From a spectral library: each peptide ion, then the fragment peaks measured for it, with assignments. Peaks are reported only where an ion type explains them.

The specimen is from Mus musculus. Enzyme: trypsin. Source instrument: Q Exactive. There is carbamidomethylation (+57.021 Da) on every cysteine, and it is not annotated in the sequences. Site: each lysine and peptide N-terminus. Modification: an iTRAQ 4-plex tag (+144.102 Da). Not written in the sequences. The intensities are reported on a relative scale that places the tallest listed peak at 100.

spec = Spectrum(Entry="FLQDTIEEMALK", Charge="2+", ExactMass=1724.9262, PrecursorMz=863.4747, data=[(120.081, 12, "immonium F"), (145.108, 47, "cleaved tag"), (215.138, 7, "internal TI"), (244.092, 6, "internal QD"), (259.092, 7, "internal EE"), (264.183, 22, "a1"), (291.214, 100, "y1"), (292.177, 51, "b1"), (404.299, 53, "y2"), (405.262, 18, "b2"), (475.335, 44, "y3"), (533.321, 21, "b3"), (606.376, 27, "y4"), (648.347, 49, "b4"), (731.385, 22, "b5-H2O"), (735.418, 14, "y5"), (749.397, 17, "b5"), (846.452, 8, "y6-H2O"), (977.551, 11, "y7"), (991.520, 8, "b7"), (1078.598, 10, "y8"), (1120.560, 11, "b8"), (1193.627, 12, "y9")])
Est. probability: 90%

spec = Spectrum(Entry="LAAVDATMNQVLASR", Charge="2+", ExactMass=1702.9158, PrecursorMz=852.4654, data=[(104.053, 2, "immonium M"), (112.087, 2, "immonium R-NH3"), (145.108, 47, "cleaved tag"), (158.092, 5, "y1-NH3"), (175.119, 25, "y1"), (228.134, 2, "internal QV"), (230.198, 18, "a1"), (243.109, 10, "internal NQ"), (245.124, 5, "y2-NH3"), (246.091, 3, "internal MN"), (258.193, 34, "b1"), (262.151, 8, "y2"), (270.108, 3, "internal DAT-H2O"), (286.140, 3, "internal AVD"), (288.119, 5, "internal DAT"), (301.235, 6, "a2"), (316.161, 5, "y3-NH3"), (329.230, 38, "b2"), (333.188, 11, "y3"), (342.177, 7, "internal NQV"), (347.138, 3, "internal TMN"), (357.177, 2, "internal AAVD"), (372.272, 20, "a3"), (374.149, 7, "internal MNQ"), (400.268, 100, "b3"), (428.262, 2, "y4-H2O"), (429.244, 3, "y4-NH3"), (446.272, 12, "y4"), (455.264, 3, "internal NQVL"), (471.341, 9, "a4"), (473.218, 3, "internal MNQV"), (475.197, 4, "internal TMNQ"), (499.336, 18, "b4"), (545.340, 8, "y5"), (614.364, 37, "b5"), (656.374, 3, "y6-NH3"), (673.400, 7, "y6"), (685.401, 11, "b6"), (768.438, 11, "b7-H2O"), (770.415, 6, "y7-NH3"), (786.449, 8, "b7"), (787.444, 14, "y7"), (917.486, 2, "b8"), (918.484, 15, "y8"), (1019.531, 21, "y9"), (1031.536, 2, "b9"), (1072.558, 5, "y10-H2O"), (1073.547, 4, "y10-NH3"), (1090.568, 69, "y10"), (1159.586, 2, "b10"), (1187.584, 3, "y11-H2O"), (1188.570, 6, "y11-NH3"), (1205.594, 50, "y11"), (1304.663, 24, "y12"), (1358.679, 2, "y13-NH3"), (1375.700, 21, "y13"), (1428.723, 2, "y14-H2O"), (1429.714, 2, "y14-NH3"), (1446.738, 34, "y14")])
Est. probability: 99%